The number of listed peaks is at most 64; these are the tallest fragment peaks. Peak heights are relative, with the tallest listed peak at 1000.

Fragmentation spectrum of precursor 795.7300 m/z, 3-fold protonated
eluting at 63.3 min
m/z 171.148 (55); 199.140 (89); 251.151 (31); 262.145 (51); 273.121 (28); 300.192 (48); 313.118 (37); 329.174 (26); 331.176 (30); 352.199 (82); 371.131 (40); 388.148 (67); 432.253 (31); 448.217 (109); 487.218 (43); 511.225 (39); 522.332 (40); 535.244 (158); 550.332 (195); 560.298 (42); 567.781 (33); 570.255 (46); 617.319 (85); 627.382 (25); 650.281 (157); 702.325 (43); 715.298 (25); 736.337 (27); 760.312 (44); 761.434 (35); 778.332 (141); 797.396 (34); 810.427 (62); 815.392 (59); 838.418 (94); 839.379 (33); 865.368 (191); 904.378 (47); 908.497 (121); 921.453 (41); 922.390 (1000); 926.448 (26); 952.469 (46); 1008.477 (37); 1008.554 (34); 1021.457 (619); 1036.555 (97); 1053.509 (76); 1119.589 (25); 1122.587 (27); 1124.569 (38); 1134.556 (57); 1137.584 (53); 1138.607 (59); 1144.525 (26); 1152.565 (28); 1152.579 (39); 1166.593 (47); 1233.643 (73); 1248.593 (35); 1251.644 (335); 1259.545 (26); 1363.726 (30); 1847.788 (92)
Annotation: 262.15: y2 +DK, 448.22: y3 +W, 535.24: y4 +S, 650.28: y5 +D, 778.33: y6 +Q, 865.37: y7 +S, 922.39: y8 +G, 1021.46: y9 +V, 511.23: y9^2, 1134.56: y10 +I, 567.78: y10^2, 1248.59: y11 +N, 199.14: b2 +VV, 300.19: b3 +T, 550.33: b5 +IH, 761.43: b8 +PGG, 908.50: b9 +F, 1036.56: b10 +Q, 1137.58: b11 +T, 1251.64: b12 +N, 760.31: y6-18, 904.38: y8-18, 1119.59: b11-18, 560.30: b11-18^2, 1233.64: b12-18, 617.32: b12-18^2, 1053.51: b20-18^2, 171.15: a2, 1008.55: a10, 251.15: internal IH, 273.12: internal GSQ, 352.20: internal TIH, 388.15: internal GSQD
Top candidate: VVTIHPGGFQTNIVGSQDSWDK
Assignment confidence: near certain, 99%
Mods: none | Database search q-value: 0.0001 | From protein: Estradiol 17-beta-dehydrogenase 2 (Hsd17b2, Q62730) | Position in protein: 258-279 | Organism: Rattus norvegicus | Measured neutral mass: 2384.168 Da | Order not fixed by the main ion series: I4-H5, P6-G8, D21-K22

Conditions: The origin of the sample is Rattus norvegicus. Protein digestion was performed with trypsin. Data were collected on impact II.